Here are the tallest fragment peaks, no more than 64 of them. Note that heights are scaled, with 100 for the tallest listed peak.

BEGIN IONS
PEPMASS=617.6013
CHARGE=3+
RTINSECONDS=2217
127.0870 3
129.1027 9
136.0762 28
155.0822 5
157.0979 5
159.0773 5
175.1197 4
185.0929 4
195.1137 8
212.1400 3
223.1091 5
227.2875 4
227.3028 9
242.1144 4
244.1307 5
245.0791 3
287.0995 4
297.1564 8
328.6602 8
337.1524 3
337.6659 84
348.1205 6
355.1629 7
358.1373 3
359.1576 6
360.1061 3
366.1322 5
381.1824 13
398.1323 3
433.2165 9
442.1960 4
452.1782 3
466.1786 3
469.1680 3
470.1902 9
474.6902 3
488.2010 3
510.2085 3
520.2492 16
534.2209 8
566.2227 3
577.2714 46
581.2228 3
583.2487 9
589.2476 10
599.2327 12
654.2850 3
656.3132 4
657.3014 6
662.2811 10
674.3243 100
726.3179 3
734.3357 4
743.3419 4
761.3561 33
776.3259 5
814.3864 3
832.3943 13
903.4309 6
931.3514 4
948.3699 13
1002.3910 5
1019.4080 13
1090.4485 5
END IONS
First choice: YSDPAQNGDAASPGSGSNR - near certain, 99%
Modifications: none
Theoretical neutral mass: 1849.7827 Da
Precursor mass error: -0.3 ppm
Matched intensity: 80%
Cleavages seen: 12 of 18
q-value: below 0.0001
Precursor neutral mass: 1849.782 Da
Order taken from the database: Y1-D3, P4-A5, G8-D9, G16-N18
Annotation: 127.09: internal PG-CO; 136.08: Y immonium; 155.08: internal PG; 157.10: internal SP-CO; 159.08: internal AS; 175.12: y1; 185.09: internal SP; 223.11: a2; 242.11: internal SPG; 287.10: internal NGD; 297.16: internal PAQ; 328.66: y7-H2O^2+; 337.67: y7^2+; 348.12: b3-H2O; 358.14: internal NGDA; 366.13: b3; 381.18: y8^2+; 433.22: y4; 520.25: y5; 534.22: b5; 577.27: y6; 583.25: internal PAQNGD; 656.31: y7-H2O; 657.30: y7-NH3; 662.28: b6; 674.32: y7; 734.34: y16-H2O^2+; 743.34: y16^2+; 761.36: y8; 776.33: b7; 814.39: y9-H2O; 832.39: y9; 903.43: y10; 931.35: b9-NH3; 948.37: b9; 1002.39: b10-NH3; 1019.41: b10; 1090.45: b11

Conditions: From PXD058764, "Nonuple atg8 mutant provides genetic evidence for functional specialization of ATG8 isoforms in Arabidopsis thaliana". The sample derives from Arabidopsis thaliana. Sample conditions: strain: Col-0; material: seedlings, 7-day-old; extract: streptavidin pull-down of biotinylated proteins, on-bead trypsin digest. Protease used: trypsin. Instrument: Orbitrap Exploris 480, HCD.